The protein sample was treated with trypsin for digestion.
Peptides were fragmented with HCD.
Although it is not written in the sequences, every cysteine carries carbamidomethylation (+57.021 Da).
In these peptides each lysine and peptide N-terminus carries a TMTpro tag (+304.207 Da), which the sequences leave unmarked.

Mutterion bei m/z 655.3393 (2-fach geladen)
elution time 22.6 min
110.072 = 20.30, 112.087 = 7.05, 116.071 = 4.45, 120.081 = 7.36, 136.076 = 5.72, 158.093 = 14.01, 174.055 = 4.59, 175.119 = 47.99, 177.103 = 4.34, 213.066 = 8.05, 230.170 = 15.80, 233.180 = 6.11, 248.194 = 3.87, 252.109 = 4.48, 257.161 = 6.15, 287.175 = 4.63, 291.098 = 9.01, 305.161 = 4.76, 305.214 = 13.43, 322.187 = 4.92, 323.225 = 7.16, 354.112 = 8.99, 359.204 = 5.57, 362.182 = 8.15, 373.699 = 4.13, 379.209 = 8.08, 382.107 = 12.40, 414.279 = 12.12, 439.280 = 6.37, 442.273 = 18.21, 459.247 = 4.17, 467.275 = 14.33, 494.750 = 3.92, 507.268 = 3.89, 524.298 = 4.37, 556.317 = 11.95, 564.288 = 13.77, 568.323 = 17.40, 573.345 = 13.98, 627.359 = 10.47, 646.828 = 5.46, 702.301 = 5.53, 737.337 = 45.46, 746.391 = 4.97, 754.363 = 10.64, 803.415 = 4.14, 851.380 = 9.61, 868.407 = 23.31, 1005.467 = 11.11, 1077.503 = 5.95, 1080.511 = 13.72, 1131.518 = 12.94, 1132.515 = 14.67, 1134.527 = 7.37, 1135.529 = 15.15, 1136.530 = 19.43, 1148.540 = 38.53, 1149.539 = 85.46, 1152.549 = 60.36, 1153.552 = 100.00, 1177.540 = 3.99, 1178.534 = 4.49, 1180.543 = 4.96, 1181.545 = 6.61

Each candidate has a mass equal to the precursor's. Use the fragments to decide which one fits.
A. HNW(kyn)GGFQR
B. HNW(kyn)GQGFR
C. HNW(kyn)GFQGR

Candidate B.

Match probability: 90%
Fragment assignments:
175.119	y1
322.187	y2
379.209	y3
507.268	y4
564.288	y5
754.363	y6
868.407	y7
442.273	b1
556.317	b2
746.391	b3
803.415	b4
494.750	b6^2
158.093	y1-17
305.161	y2-17
362.182	y3-17
737.337	y6-17
851.380	y7-17
414.279	a1
646.828	precursor-17^2
110.072	imm(H)
112.087	imm(R-17)
120.081	imm(F)
305.214	whole tag